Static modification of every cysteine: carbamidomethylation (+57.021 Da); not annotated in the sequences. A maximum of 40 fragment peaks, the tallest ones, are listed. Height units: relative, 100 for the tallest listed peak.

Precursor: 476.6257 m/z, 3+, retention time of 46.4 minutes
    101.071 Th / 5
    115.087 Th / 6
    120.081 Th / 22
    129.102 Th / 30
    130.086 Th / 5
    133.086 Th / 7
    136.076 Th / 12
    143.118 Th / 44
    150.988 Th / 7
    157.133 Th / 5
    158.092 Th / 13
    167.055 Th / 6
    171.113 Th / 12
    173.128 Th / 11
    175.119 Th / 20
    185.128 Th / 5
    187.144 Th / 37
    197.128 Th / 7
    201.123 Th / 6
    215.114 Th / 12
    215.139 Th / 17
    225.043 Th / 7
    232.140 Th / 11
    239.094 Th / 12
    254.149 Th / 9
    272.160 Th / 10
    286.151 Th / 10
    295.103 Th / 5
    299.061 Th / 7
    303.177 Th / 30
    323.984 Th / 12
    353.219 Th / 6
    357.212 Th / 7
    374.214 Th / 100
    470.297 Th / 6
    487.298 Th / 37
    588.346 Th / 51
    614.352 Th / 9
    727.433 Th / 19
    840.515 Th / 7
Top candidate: GLTVKDLITIAAGR
Conf.: firm, 99%
Other candidates: none
Molecular formula: C63H114N18O19; Calculated monoisotopic mass: 1426.8508 Da; Error: +3.2 ppm; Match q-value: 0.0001; From protein: Lipopolysaccharide export system ATP-binding protein LptB (lptB_1, C7GG34); Position in protein: 93-106; Protein's organism: Roseburia intestinalis
Peak annotations: 175.119 is y1 | 232.140 is y2 | 303.177 is y3 | 374.214 is y4 | 487.298 is y5 | 588.346 is y6 | 171.113 is b2 | 272.160 is b3 | 614.352 is b6 | 727.433 is b7 | 840.515 is b8 | 158.092 is y1-NH3 | 215.114 is y2-NH3 | 286.151 is y3-NH3 | 254.149 is b3-H2O | 353.219 is b4-H2O | 143.118 is a2 | 157.133 is internal-IA-CO | 173.128 is internal-TV-CO | 185.128 is internal-IA | 187.144 is internal-LT-CO | 197.128 is internal-LT-H2O | 201.123 is internal-TV | 215.139 is internal-LT | 357.212 is internal-KDL | 470.297 is internal-KDLI

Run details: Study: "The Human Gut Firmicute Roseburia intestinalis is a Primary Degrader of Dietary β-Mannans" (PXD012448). Species of origin: Roseburia intestinalis L1-82. Digested with trypsin. Acquisition: HCD on Q Exactive.